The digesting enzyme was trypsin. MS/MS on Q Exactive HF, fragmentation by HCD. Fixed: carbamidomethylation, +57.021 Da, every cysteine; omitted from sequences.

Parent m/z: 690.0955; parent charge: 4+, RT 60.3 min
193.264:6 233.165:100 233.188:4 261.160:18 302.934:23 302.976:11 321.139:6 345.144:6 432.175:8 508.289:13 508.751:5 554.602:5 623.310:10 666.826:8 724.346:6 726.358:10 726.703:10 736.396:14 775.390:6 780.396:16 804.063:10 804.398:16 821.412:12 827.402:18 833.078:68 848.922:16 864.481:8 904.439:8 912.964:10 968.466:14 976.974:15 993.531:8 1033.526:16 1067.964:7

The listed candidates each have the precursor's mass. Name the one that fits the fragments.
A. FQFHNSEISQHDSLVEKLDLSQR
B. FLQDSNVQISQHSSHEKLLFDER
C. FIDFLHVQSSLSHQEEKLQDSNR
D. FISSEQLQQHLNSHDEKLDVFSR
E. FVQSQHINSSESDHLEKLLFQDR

Answer: D

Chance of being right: 99%
Identified fragments:
  233.165 a2
  833.078 y21^3+
  261.160 b2
  804.398 y20^3+ isotope
  780.396 y13^2+
  848.922 y14^2+
  1033.526 y17^2+
  976.974 y16^2+
  736.396 y6
  968.466 y16-17^2+
  508.289 y4
  912.964 y15^2+
  804.063 y20^3+
  623.310 y5
  432.175 internal SSEQ
  904.439 y15-17^2+
  666.826 y11^2+
  993.531 y8
  864.481 y7